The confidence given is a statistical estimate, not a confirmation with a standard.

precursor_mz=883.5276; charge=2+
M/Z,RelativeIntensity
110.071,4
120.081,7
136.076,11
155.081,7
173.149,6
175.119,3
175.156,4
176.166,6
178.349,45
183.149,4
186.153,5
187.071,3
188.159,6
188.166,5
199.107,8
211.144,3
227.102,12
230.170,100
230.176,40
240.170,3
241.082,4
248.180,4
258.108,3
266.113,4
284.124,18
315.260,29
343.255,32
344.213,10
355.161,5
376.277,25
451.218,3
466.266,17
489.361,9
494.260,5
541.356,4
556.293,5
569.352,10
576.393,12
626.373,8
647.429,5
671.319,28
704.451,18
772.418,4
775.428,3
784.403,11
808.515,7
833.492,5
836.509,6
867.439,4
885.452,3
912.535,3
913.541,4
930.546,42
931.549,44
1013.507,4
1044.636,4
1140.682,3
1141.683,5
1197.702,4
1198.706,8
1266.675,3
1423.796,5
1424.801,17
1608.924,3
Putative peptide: (tmt)-LPEGPLPEGASLK(tmt)
P(correct): 0.99
Modified residues: a TMT 6/10/11-plex tag on the N-terminus and a TMT 6/10/11-plex tag on K13 | Chemical formula: C75[13C]8H138N16[15N]2O23 | Calculated mass: 1765.0391 Da | Share of listed intensity explained: 56% | Bond coverage: 10 of 12 | Protein's organism: Homo sapiens | Observed mass: 1765.041 Da | Order taken from the database: P2-E3, P5-L6
Fragment ions:
230.17 intact tag
258.11 internal EGA
266.11 internal PEG-H2O
284.12 internal PEG
315.26 a1+
343.26 b1+
355.16 internal PEGA
376.28 y1+
489.36 y2+
494.26 internal PEGPL
541.36 a3+
569.35 b3+
576.39 y3+
626.37 b4+
647.43 y4+
704.45 y5+
808.52 a6+
833.49 y6+
836.51 b6+
912.54 y7-H2O+
913.54 y7-H2O+ 13C
930.55 y7+
931.55 y7+ 13C
1140.68 y9+
1197.70 y10+
1423.80 y12+

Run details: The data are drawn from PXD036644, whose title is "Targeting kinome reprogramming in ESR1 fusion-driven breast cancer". Species in the dataset: Homo sapiens and Mus musculus. Experimental condition: material: patient-derived xenograft tumor; clinical group: ER-positive breast cancer; fraction: 04. Proteins were subjected to digestion with trypsin. Mass spectrometer: LTQ Orbitrap. Fragmentation method: HCD.